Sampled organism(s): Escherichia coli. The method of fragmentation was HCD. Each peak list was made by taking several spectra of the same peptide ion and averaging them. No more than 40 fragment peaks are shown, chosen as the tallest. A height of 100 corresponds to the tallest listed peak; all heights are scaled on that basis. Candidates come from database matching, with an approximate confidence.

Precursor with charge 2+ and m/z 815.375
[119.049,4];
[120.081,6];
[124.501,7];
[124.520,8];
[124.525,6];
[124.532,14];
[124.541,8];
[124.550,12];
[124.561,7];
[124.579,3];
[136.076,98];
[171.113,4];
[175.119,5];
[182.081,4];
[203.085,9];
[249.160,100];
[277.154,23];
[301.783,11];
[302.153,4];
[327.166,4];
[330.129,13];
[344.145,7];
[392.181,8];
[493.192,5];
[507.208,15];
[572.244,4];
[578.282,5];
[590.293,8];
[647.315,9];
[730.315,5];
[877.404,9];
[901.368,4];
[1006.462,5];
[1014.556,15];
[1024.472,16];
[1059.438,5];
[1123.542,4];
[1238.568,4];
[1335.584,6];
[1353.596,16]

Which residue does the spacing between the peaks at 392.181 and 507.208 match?
Gap: 115.027 | Match: aspartate (D) | Residue mass: 115.027

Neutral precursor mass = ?
The value is 1628.735 Da, the product of (m/z − 1.00728) and 2.

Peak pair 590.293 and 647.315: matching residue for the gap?
The gap amounts to 57.022; the matching residue is glycine (G) at residue mass 57.021.

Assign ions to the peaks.
182.08 [y1 +Y], 590.29 [y5], 647.32 [y6 +G], 877.40 [y8 +TE], 1024.47 [y9 +F], 1123.54 [y10 +V], 1238.57 [y11 +D], 1353.60 [y12 +D], 277.15 [b2 +YI], 392.18 [b3 +D], 507.21 [b4 +D], 1335.58 [b12], 1006.46 [y9-H2O], 249.16 [a2], 330.13 [int(DDV)], 344.15 [int(IDD)], 120.08 [F immonium], 136.08 [Y immonium]

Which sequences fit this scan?
YIDDVFTEGHGTLY [firm, 99%]